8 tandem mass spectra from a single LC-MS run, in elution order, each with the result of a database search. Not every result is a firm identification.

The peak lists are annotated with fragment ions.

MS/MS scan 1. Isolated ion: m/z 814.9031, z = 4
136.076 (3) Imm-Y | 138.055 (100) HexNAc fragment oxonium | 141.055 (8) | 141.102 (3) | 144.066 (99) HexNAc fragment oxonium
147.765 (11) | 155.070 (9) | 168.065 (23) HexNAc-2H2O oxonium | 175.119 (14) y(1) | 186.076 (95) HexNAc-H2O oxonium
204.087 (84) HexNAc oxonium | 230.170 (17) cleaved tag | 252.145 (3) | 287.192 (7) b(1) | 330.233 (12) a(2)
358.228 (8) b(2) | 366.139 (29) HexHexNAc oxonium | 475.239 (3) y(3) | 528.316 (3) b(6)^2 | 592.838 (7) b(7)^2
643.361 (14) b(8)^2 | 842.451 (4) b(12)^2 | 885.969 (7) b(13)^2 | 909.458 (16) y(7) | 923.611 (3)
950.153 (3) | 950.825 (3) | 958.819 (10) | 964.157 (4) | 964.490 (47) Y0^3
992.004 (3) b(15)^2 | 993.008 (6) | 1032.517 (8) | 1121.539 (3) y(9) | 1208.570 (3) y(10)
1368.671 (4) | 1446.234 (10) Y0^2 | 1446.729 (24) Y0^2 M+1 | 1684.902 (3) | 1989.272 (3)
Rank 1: (+229.16)-GAPNK(+229.16)EETPATESPDTGLYYHR with O-linked sugar of composition HexNAc1Hex1 (+365.132 Da) (unlocalised)
Certainty: good, 90%
Other candidates: none found

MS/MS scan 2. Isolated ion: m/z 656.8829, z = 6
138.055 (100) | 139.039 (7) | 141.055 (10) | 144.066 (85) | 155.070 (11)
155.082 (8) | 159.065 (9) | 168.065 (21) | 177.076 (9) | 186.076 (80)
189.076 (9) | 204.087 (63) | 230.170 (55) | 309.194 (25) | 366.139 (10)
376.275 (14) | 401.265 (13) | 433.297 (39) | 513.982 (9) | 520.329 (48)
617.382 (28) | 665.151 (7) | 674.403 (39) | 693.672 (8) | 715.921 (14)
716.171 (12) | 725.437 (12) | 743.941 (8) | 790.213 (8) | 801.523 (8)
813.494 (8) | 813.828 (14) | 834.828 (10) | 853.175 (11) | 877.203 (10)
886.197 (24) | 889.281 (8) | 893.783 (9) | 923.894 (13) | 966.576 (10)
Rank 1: not identified

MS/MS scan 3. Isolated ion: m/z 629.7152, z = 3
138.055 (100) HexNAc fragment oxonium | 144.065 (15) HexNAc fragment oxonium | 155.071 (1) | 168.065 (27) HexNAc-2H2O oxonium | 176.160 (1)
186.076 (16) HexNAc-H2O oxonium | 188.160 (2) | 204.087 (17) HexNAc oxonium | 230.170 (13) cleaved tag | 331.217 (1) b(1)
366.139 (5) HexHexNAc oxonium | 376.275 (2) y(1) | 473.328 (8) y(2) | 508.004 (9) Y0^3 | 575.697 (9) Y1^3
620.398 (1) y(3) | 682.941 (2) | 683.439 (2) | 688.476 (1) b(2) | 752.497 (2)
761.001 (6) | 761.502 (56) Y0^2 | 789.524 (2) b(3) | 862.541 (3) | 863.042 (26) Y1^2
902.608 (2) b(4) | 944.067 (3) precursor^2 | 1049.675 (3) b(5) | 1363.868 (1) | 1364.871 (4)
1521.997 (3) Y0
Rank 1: (+229.16)-TK(+229.16)TIFPK(+229.16) with O-linked sugar of composition HexNAc1Hex1 (+365.132 Da) (unlocalised)
Certainty: good, 90%
Other candidates: none found

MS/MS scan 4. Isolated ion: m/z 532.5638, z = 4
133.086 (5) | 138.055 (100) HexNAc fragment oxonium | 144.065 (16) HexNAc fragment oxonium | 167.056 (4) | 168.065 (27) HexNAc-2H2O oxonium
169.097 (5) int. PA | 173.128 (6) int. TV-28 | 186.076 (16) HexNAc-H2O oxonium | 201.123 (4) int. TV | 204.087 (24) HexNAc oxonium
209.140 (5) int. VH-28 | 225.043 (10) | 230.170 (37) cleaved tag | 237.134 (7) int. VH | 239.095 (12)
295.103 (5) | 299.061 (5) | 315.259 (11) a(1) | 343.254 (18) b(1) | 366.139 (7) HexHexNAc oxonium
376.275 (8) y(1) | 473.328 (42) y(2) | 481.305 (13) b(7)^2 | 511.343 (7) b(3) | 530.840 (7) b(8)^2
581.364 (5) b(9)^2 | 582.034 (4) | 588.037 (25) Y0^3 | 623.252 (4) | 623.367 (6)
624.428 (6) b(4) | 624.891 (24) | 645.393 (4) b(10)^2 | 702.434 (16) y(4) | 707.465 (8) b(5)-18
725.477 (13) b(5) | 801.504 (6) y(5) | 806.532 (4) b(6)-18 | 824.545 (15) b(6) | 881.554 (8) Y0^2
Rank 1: (+229.16)-LPALTVHVTQPK(+229.16) + O-linked sugar of composition HexNAc1Hex1 (+365.132 Da) (site open)
Certainty: good, 90%
Other candidates: none found

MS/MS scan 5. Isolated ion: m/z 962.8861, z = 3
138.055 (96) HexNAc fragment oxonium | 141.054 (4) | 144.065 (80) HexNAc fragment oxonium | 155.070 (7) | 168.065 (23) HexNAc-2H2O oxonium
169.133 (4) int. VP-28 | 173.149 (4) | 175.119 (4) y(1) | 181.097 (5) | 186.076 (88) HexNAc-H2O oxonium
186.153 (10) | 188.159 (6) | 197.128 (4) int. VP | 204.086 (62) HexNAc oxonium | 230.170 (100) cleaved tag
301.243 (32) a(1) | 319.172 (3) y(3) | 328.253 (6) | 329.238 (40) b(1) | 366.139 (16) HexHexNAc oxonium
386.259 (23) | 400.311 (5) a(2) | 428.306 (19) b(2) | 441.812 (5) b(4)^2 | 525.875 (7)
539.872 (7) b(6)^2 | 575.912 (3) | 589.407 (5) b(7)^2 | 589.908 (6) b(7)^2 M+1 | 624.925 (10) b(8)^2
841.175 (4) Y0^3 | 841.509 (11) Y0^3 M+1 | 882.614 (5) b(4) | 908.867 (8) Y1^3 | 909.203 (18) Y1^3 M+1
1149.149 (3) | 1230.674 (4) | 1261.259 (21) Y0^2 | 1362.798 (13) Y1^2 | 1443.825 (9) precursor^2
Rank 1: (+229.16)-VVPK(+229.16)PVVAPTLSVVQTEGSR and O-linked sugar of composition HexNAc1Hex1 (+365.132 Da), position not fixed by the fragments
Certainty: good, 90%
Other candidates: none found

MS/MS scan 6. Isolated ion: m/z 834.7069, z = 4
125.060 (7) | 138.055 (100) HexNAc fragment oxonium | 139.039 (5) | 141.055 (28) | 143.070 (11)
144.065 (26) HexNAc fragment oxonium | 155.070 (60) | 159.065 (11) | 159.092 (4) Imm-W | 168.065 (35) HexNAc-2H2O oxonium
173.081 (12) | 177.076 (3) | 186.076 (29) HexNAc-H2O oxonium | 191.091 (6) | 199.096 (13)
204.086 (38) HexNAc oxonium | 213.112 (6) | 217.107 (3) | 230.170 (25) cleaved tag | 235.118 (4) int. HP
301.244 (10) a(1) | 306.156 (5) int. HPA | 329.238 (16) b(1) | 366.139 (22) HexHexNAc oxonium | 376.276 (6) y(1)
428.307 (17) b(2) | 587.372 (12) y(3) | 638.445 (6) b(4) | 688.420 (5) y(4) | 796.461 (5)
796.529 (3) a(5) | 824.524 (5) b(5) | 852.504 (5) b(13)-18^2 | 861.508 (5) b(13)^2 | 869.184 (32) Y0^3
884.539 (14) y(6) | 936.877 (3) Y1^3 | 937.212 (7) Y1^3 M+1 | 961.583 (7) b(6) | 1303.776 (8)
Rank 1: (+229.16)-VVPLWHPAHLQTLPVTPNK(+229.16) with O-linked sugar of composition HexNAc2Hex2 (+730.264 Da) (unlocalised)
Certainty: good, 90%
Other candidates: none found

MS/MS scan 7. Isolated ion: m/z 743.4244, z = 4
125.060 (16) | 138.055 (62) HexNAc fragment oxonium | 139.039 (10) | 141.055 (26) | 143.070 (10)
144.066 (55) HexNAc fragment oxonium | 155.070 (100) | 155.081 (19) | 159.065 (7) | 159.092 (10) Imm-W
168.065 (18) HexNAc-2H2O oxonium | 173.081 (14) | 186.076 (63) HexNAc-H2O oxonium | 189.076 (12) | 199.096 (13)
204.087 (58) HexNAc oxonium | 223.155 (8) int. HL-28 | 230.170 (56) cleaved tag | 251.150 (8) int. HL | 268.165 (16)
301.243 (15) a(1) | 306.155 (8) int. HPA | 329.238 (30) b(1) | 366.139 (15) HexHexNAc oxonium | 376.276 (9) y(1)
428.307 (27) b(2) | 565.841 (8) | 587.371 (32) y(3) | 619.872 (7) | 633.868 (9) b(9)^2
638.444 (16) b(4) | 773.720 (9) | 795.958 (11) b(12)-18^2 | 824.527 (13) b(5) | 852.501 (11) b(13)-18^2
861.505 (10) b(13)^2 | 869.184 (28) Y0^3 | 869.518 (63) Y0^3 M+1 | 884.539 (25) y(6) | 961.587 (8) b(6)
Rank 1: (+229.16)-VVPLWHPAHLQTLPVTPNK(+229.16) with O-linked sugar of composition HexNAc1Hex1 (+365.132 Da); the site is not settled
Certainty: good, 90%
Other candidates: none found

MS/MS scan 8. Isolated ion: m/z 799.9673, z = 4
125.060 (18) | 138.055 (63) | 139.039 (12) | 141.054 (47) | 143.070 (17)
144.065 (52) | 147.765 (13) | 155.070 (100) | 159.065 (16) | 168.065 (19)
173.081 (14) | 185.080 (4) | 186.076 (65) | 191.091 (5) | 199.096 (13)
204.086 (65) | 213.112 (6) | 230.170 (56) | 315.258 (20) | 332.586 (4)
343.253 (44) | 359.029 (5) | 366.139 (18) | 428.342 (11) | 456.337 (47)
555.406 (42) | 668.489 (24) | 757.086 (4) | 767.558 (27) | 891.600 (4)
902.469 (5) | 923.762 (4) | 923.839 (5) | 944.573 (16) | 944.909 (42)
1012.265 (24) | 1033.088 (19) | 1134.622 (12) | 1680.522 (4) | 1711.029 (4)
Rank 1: no peptide assigned

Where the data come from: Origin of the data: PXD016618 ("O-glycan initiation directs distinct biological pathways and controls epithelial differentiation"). This one is from Homo sapiens. Sample conditions: run type: fraction series; strain: HaCaT; material: keratinocyte cell line; extract: Jacalin lectin enriched desialylated O-glycopeptides; method: TMT10plex, Orbitrap Fusion, HCD/ETD; mixed conditions: wild type, GALNT1 knockout, GALNT2 knockout, GALNT3 knockout (three clones each); fraction: high pH fraction 8. Cleaved with trypsin.